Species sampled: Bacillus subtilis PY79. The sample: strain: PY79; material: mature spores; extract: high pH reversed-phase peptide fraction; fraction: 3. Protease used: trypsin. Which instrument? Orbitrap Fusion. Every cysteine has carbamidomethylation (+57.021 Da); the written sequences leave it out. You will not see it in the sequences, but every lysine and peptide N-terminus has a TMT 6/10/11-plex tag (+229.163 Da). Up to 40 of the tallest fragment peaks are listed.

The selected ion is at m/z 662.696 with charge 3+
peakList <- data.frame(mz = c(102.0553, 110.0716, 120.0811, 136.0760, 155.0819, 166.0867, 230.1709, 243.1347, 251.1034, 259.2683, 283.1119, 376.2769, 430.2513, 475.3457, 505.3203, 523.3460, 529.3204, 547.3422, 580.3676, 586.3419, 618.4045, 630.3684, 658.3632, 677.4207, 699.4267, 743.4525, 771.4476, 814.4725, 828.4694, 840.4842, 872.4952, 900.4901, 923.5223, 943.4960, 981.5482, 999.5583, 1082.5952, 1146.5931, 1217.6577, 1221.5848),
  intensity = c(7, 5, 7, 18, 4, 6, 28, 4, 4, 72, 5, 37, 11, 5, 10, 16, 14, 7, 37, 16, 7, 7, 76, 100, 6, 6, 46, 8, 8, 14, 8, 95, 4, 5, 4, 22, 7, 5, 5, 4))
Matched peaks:
y4+: 677.4207
b6+: 900.4901
b4+: 658.3632
b5+: 771.4476
y3+: 580.3676
y1+: 376.2769
whole tag: 230.1709
b7+: 999.5583
imm(Y): 136.0760
y2+: 523.3460
b3+: 529.3204
y5+: 840.4842
b2+: 430.2513
a6+: 872.4952
b8-CH4SO+: 1082.5952
a4+: 630.3684
imm(F): 120.0811
imm(E): 102.0553
a5+: 743.4525
b8+: 1146.5931
int. PG: 155.0819
b7-H2O+: 981.5482
int. EI: 243.1347
y6-CH4SO+: 923.5223
Putative IDs:
1. AEVEIEVM[Oxidation]YPGFK (confident, 99%)
PTMs: oxidation on M8
Elemental formula: C86[13C]8H146N16[15N]2O26S
Theoretical neutral mass: 1985.0585 Da
Explained intensity: 77%
Backbone bonds with an ion: 11 of 12
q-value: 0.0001
Source protein: Uncharacterized protein YqjE (yqjE, P54542)
Neutral mass: 1985.066 Da
Stretches of unproven order: A1-E2